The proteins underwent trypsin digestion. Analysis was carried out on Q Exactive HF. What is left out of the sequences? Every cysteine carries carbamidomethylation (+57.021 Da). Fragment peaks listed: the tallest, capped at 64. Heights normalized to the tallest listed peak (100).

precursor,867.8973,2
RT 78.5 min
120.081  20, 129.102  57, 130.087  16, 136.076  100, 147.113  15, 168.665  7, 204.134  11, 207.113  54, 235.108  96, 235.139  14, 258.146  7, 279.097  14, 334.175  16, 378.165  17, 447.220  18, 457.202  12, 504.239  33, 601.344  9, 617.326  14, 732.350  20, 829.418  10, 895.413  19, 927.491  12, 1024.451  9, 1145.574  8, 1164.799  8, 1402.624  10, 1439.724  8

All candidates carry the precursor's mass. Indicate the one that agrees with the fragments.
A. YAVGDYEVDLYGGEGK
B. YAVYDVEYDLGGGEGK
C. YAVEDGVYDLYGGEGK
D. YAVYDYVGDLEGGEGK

Option: B; peptide: YAVYDVEYDLGGGEGK. Matched fragment ions of the b and y series: 6 for A, 11 for B, 6 for C and 6 for D.

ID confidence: 99%
Annotated peaks:
- 129.10: y1-18
- 130.09: y1-17
- 136.08: immonium Y
- 147.11: y1
- 204.13: y2
- 207.11: a2
- 235.11: b2
- 279.10: YD internal
- 334.18: b3
- 378.17: VYD internal
- 447.22: y5
- 504.24: y6
- 617.33: y7
- 732.35: y8
- 895.41: y9
- 1024.45: y10
- 1402.62: b13